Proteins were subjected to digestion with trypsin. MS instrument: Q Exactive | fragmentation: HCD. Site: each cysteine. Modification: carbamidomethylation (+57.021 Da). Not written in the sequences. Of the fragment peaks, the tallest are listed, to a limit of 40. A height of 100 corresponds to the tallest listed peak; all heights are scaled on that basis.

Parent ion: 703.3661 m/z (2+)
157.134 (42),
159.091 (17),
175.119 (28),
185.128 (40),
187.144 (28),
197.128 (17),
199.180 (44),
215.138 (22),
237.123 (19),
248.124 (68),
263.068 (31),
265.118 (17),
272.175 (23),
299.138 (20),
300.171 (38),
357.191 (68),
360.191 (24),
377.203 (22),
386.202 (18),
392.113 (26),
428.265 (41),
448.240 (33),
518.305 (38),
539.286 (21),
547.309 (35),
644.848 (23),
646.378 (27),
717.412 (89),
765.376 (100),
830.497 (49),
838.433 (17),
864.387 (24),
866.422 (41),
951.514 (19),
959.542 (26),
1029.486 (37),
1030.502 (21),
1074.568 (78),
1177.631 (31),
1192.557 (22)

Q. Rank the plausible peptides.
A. ALM[Oxidation]DEIAVVATEK
Match confidence: firm, 99%

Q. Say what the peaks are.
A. 157.134 [a2] | 185.128 [b2] | 377.203 [y3] | 392.113 [int M[Oxidation]DE] | 448.240 [y4] | 547.309 [y5] | 646.378 [y6] | 717.412 [y7] | 830.497 [y8] | 959.542 [y9] | 1074.568 [y10]
Apparently also in the isolation window: LTYYTPEYQTK (2+, m/z 703.85): 215.138 [b2] | 539.286 [y4] | 765.376 [y6] | 866.422 [y7] | 1029.486 [y8] | 1192.557 [y9]